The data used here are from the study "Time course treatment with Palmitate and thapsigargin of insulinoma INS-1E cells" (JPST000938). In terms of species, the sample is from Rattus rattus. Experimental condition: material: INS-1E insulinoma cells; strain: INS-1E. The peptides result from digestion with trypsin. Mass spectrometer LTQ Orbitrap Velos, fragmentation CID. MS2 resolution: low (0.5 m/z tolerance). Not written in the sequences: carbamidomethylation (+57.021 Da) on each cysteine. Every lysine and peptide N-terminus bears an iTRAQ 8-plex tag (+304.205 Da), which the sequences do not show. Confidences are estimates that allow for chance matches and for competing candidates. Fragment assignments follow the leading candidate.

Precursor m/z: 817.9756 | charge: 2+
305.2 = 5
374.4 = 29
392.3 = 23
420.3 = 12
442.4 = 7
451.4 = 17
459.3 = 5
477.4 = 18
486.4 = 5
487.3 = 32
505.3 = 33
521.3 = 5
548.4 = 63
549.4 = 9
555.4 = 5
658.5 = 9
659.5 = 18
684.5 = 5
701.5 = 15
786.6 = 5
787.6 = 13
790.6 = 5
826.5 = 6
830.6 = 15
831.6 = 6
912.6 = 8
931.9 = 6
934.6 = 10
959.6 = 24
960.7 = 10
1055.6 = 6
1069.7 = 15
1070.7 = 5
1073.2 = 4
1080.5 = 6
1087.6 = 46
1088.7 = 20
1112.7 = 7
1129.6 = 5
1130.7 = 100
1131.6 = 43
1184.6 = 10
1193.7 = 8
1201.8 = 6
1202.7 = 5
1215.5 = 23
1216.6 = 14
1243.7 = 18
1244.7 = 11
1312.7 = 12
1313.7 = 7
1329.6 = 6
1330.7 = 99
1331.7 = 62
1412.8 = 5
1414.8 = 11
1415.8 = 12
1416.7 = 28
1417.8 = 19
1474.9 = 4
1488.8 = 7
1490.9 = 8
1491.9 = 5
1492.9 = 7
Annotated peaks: b(1) 392.3, y(1) 451.4, a(2) 477.4, b(2)-18 487.3, b(2) 505.3, y(2) 548.4, y(2) isotope 549.4, y(3)-18 658.5, y(3)-17 659.5, b(4)-17 684.5, b(4) 701.5, y(4)-18 787.6, b(5) 830.6, b(5) isotope 831.6, y(5) 934.6, b(6) 959.6, b(6) isotope 960.7, b(7)-18 1069.7, b(7) 1087.6, b(7) isotope 1088.7, y(7)-18 1112.7, y(7) 1130.7, y(7) isotope 1131.6, b(8) 1184.6, y(8) 1243.7, y(8) isotope 1244.7
Proposed peptides:
1) SLPVEEQPK (prob. 99%)
Modified residues: only the fixed ones
Elemental formula: C59[13C]14H123N17[15N]2O22
Intensity explained: 55%
Backbone bonds with an ion: 7 of 8
Source protein: Pre-mRNA-processing-splicing factor 8 (Prpf8, G3V6H2)
Precursor neutral mass: 1633.937 Da